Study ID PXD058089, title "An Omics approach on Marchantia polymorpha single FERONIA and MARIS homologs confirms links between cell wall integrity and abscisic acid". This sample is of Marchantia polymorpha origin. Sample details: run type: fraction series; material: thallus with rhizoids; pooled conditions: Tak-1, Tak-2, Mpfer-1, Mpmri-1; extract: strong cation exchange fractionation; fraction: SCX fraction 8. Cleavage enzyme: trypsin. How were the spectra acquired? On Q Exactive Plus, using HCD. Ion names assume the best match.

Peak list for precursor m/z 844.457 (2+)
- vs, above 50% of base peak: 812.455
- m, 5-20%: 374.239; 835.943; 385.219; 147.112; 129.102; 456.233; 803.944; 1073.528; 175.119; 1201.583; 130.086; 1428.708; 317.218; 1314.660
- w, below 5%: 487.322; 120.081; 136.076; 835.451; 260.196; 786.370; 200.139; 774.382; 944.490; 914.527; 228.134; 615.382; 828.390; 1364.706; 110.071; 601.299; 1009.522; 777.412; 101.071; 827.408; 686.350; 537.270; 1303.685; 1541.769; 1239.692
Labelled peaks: y1 +K 147.112, y2 +I 260.196, y3 +G 317.218, y4 +G 374.239, y5 +I 487.322, y6 +Q 615.382, y9 +GLE 914.527, y12 +M[Oxidation]LE 1303.685, b3 +RID 385.219, b6 +M[Oxidation]LE 774.382, b8 +GL 944.490, b9 +E 1073.528, b9(2+) 537.270, b10 +Q 1201.583, b10(2+) 601.299, b11 +I 1314.660, b12(2+) +G 686.350, b13 +G 1428.708, y1-18 129.102, y1-17 130.086, y12-64 1239.692, b9-64 1009.522, b13-64 1364.706, precursor-64(2+) 812.455, precursor-18(2+) 835.451, precursor-17(2+) 835.943, internal IGG 228.134, Q immonium 101.071
Sequence: RIDM[Oxidation]LEGLEQIGGIK, 99%
Modified residues: oxidation on M4
Formula: C72H126N20O24S
Monoisotopic mass: 1686.8975 Da
Explained intensity: 82%
Backbone bonds with an ion: 9 of 14
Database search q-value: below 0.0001
From protein: Lysine--tRNA ligase (AXG93_1862s1350, A0A176W7Y4)
Position in protein: 433-447
Organism: Marchantia polymorpha
Precursor neutral mass: 1686.899 Da
Order not fixed by the main ion series: R1-D3, M4-E6, G7-L8